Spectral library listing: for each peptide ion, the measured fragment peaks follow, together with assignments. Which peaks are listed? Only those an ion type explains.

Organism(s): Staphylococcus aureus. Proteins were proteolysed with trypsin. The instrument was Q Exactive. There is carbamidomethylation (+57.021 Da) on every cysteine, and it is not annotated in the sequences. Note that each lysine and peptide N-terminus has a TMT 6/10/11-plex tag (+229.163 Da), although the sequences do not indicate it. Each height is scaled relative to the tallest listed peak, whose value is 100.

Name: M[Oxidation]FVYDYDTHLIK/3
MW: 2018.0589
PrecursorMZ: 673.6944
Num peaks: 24
110.0716 100 imm H
120.0810 15 imm F
136.0757 32 imm Y
223.1553 7 int. HL-28
230.1702 33 cleaved tag
239.1140 12 int. TH
251.1502 9 int. HL
279.0975 9 int. YD
352.1977 5 int. THL
376.2757 48 y1
460.2766 7 b2-64
489.3600 74 y2
524.2733 5 b2
559.3445 14 b3-64
602.4438 54 y3
623.3425 10 b3
722.4080 5 b4-64
739.5026 20 y4
840.5501 7 y5
901.4314 11 b5
1115.5254 24 b7-64
1179.5232 6 b7
1216.5706 10 b8-64
1280.5714 5 b8
Chance of being right: 99%

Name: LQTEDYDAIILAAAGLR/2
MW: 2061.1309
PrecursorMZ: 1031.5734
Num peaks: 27
136.0757 13 imm Y
158.0926 7 y1-17
175.1194 37 y1
230.1702 100 cleaved tag
315.2594 28 a1
343.2544 54 b1
416.2614 7 y4
443.3181 8 a2
471.3129 38 b2
487.2988 9 y5
558.3360 11 y6
572.3604 10 b3
671.4210 9 y7
701.4030 15 b4
784.5049 13 y8
816.4299 41 b5
968.6260 51 y10
1094.5198 38 b7
1165.5581 40 b8
1246.7168 28 y12
1278.6432 28 b9
1361.7429 10 y13
1391.7267 10 b10
1392.7281 13 b10 isotope
1490.7845 8 y14
1591.8317 12 y15
1702.8733 13 y16-17
Chance of being right: 99%

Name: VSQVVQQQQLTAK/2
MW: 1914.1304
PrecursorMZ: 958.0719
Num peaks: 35
230.1701 100 cleaved tag
257.1242 10 int. QQ
301.2435 37 a1
329.2383 54 b1
376.2755 60 y1
416.2703 29 b2
447.3128 48 y2
516.3343 17 a3
526.3188 10 b3-18
544.3292 87 b3
548.3602 65 y3
615.4025 26 a4
643.3967 97 b4
661.4440 40 y4
714.4710 10 a5
742.4653 82 b5
772.4758 8 y5-17
789.5027 29 y5
842.5294 9 a6
870.5239 51 b6
900.5355 10 y6-17
917.5609 33 y6
949.0676 18 p-18^2+
998.5834 33 b7
1028.5934 11 y7-17
1045.6199 31 y7
1126.6417 25 b8
1156.6519 15 y8-17
1173.6780 43 y8
1254.7000 25 b9
1272.7465 40 y9
1367.7836 17 b10
1371.8148 16 y10
1468.8324 12 b11
1586.9065 27 y12
Chance of being right: 99%